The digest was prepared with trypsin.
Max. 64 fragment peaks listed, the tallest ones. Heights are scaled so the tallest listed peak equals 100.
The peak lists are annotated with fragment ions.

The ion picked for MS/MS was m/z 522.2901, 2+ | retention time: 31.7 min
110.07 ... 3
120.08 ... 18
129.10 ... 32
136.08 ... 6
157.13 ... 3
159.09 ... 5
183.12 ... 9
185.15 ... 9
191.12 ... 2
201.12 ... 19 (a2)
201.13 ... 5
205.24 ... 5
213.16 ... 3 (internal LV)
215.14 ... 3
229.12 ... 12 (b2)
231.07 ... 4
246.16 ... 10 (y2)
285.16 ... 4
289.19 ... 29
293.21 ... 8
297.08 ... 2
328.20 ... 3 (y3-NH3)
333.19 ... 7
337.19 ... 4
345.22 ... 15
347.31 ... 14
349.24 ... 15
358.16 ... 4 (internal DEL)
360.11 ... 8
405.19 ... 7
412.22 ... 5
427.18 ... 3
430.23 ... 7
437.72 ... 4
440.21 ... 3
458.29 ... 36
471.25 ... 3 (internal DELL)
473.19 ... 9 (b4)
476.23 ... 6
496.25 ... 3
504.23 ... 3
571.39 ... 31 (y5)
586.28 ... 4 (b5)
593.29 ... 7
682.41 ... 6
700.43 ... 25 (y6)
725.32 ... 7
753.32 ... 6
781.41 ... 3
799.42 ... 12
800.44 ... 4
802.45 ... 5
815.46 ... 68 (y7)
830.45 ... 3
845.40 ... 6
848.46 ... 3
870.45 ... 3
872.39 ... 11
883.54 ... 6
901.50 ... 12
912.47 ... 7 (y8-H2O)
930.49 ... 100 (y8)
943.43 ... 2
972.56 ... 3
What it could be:
1) IDDELLVAR, almost certain, 99%
Modifications: none
Mass error: -0.2 ppm
Explained intensity: 44%
Bonds covered: 6 of 8
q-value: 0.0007
Precursor neutral mass: 1042.566 Da